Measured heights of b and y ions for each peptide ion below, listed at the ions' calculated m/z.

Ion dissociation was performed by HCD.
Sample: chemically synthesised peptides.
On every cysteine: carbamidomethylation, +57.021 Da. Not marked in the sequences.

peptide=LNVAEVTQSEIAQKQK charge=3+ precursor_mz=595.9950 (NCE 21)
228.134,460 [b2]
327.203,150 [b3]
398.240,30 [b4]
527.282,10 [b5]
580.817,80 [y10²⁺]
630.351,180 [y11²⁺]
694.873,470 [y12²⁺]
730.391,999 [y13²⁺]
779.925,919 [y14²⁺]
836.947,280 [y15²⁺]

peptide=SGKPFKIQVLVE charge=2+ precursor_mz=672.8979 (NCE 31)
145.061,50 [b2]
148.060,330 [y1]
247.129,749 [y2]
273.156,480 [b3]
360.213,100 [y3]
370.208,80 [b4]
379.732,20 [b7²⁺]
443.761,140 [b8²⁺]
459.281,30 [y4]
493.295,669 [b9²⁺]
517.277,180 [b5]
536.824,30 [y9²⁺]
549.837,999 [b10²⁺]
587.340,30 [y5]
599.371,370 [b11²⁺]
600.871,50 [y10²⁺]
645.372,130 [b6]
758.456,200 [b7]
828.519,40 [y7]
886.515,170 [b8]
975.587,30 [y8]
985.583,360 [b9]
1072.640,490 [y9]
1098.667,400 [b10]
1197.735,50 [b11]

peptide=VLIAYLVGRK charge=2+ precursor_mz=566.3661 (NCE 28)
147.113,50 [y1]
213.160,949 [b2]
303.214,20 [y2]
326.244,330 [b3]
360.235,210 [y3]
368.229,100 [y6²⁺]
397.281,170 [b4]
403.748,150 [y7²⁺]
459.304,340 [y4]
460.290,849 [y8²⁺]
493.313,10 [b9²⁺]
516.832,320 [y9²⁺]
560.344,120 [b5]
572.388,460 [y5]
673.428,50 [b6]
735.451,699 [y6]
806.488,999 [y7]
919.572,719 [y8]
985.619,30 [b9]
1032.656,50 [y9]

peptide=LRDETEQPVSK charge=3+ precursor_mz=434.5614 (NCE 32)
147.113,120 [y1]
215.637,240 [y4²⁺]
234.145,839 [y2]
257.635,20 [b4²⁺]
270.192,80 [b2]
308.158,70 [b5²⁺]
333.213,180 [y3]
372.680,50 [b6²⁺]
385.219,150 [b3]
430.266,999 [y4]
514.262,410 [b4]
558.325,60 [y5]
615.310,410 [b5]
687.367,50 [y6]
744.352,460 [b6]
872.411,80 [b7]

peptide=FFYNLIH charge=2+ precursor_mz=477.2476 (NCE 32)
156.077,999 [y1]
269.161,410 [y2]
295.144,180 [b2]
382.245,130 [y3]
496.288,220 [y4]
659.351,589 [y5]
806.420,170 [y6]

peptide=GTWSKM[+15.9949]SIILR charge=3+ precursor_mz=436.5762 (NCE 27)
159.076,260 [b2]
175.119,180 [y1]
201.147,40 [y3²⁺]
288.203,240 [y2]
345.156,30 [b3]
354.163,20 [b6²⁺]
374.723,30 [y6²⁺]
397.679,20 [b7²⁺]
401.287,999 [y3]
432.188,30 [b4]
438.770,230 [y7²⁺]
482.286,529 [y8²⁺]
514.371,120 [y4]
560.283,20 [b5]
575.326,739 [y9²⁺]
601.403,270 [y5]
625.850,10 [y10²⁺]
707.318,20 [b6]
748.439,190 [y6]
794.350,80 [b7]
876.534,40 [y7]
907.434,20 [b8]
963.566,40 [y8]

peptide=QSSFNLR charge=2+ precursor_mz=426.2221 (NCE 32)
175.119,440 [y1]
216.098,160 [b2]
288.203,150 [y2]
402.246,330 [y3]
549.314,260 [y4]
636.346,999 [y5]
723.378,120 [y6]

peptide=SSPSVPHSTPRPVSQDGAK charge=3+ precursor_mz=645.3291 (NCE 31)
147.113,40 [y1]
175.071,50 [b2]
275.171,80 [y3]
359.156,30 [b4]
605.289,20 [y6]
621.826,40 [y12²⁺]
690.355,90 [y13²⁺]
738.881,999 [y14²⁺]
788.416,60 [y15²⁺]
801.410,20 [y8]
831.932,120 [y16²⁺]
880.458,160 [y17²⁺]
1054.564,10 [y10]
1155.612,20 [y11]
1242.644,40 [y12]

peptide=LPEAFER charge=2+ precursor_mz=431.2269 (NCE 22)
175.119,10 [y1]
211.144,50 [b2]
340.187,10 [b3]
374.685,999 [y6²⁺]
451.230,20 [y3]
522.267,50 [y4]
651.310,100 [y5]
748.362,80 [y6]

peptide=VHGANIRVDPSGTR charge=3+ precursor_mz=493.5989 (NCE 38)
175.119,120 [y1]
237.135,240 [b2]
259.140,30 [y5²⁺]
294.156,30 [b3]
333.188,20 [y3]
420.220,20 [y4]
500.780,10 [y9²⁺]
517.273,999 [y5]
557.802,20 [y10²⁺]
593.320,80 [y11²⁺]
621.831,699 [y12²⁺]
632.300,50 [y6]
690.361,50 [y13²⁺]
731.368,50 [y7]

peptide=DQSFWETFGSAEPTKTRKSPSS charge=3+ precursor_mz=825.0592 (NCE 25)
244.093,509 [b2]
331.125,215 [b3]
478.193,39 [b4]
544.807,59 [y10²⁺]
609.328,20 [y11²⁺]
644.846,39 [y12²⁺]
664.273,59 [b5]
688.362,39 [y13²⁺]
716.873,196 [y14²⁺]
790.407,235 [y15²⁺]
840.931,529 [y16²⁺]
905.453,666 [y17²⁺]
998.492,999 [y18²⁺]
1072.026,392 [y19²⁺]
1088.606,39 [y10]
1115.542,764 [y20²⁺]

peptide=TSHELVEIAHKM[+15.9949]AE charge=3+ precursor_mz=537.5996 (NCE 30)
148.060,487 [y1]
189.087,256 [b2]
219.098,154 [y2]
316.147,487 [y5²⁺]
326.146,410 [b3]
351.666,512 [y6²⁺]
366.133,77 [y3]
398.695,154 [b7²⁺]
408.208,359 [y7²⁺]
455.188,436 [b4]
472.729,128 [y8²⁺]
494.228,436 [y4]
522.263,384 [y9²⁺]
568.273,641 [b5]
578.805,282 [y10²⁺]
623.333,179 [b11²⁺]
631.287,794 [y5]
643.326,615 [y11²⁺]
667.341,512 [b6]
696.851,128 [b12²⁺]
702.324,794 [y6]
711.856,743 [y12²⁺]
732.369,179 [b13²⁺]
755.372,103 [y13²⁺]
796.384,999 [b7]
815.408,179 [y7]
909.468,179 [b8]
944.451,154 [y8]
980.505,77 [b9]
1156.603,103 [y10]

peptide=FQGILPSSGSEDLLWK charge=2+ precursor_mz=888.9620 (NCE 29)
147.113,20 [y1]
276.134,310 [b2]
333.156,410 [b3]
333.192,40 [y2]
446.240,210 [b4]
609.804,100 [y11²⁺]
666.346,50 [y12²⁺]
674.387,30 [y5]
890.462,20 [y7]
947.483,50 [y8]
1034.515,50 [y9]
1121.547,70 [y10]
1218.600,999 [y11]
1331.684,280 [y12]
1444.768,20 [y13]
1501.790,130 [y14]

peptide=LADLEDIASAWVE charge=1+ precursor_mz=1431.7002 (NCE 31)
185.128,50 [b2]
300.155,529 [b3]
413.239,230 [b4]
542.282,320 [b5]
657.309,999 [b6]
770.393,350 [b7]
841.430,210 [b8]
928.462,100 [b9]
999.499,90 [b10]
1185.579,70 [b11]
1284.647,90 [b12]